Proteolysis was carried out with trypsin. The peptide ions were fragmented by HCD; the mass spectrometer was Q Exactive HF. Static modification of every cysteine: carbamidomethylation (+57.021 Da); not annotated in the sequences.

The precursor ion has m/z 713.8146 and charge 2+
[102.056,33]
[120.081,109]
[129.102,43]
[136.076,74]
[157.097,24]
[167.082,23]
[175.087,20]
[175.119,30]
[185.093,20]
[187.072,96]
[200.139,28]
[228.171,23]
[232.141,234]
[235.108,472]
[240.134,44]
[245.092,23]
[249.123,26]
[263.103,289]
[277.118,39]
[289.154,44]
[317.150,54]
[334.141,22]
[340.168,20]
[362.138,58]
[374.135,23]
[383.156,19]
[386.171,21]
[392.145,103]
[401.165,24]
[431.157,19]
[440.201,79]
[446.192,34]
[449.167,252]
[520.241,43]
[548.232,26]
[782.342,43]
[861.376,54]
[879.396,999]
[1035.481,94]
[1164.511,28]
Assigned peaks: y1 +R (175.119); y2 +G (232.141); y7 (782.342); y8 +P (879.396); y8^2+ (440.201); y10 +GV (1035.481); b2 +DF (263.103); b3 +E (392.145); b4 +G (449.167); b5 +V (548.232); b2-H2O (245.092); b3-H2O (374.135); b4-H2O (431.157); a2 (235.108); a5 (520.241); internal-GV-CO (129.102); internal-GV (157.097); internal-PS-H2O (167.082); internal-PS (185.093); internal-EG (187.072); internal-FE-CO (249.123); internal-FE (277.118); internal-FEG (334.141); imm. E (102.056); imm. F (120.081)
Shortlist:
- DFEGVPSNSFDGR: 99%
Chemical formula: C61H87N17O23 | Monoisotopic mass: 1425.6161 Da | Explained intensity: 85% | Bond coverage: 7 of 12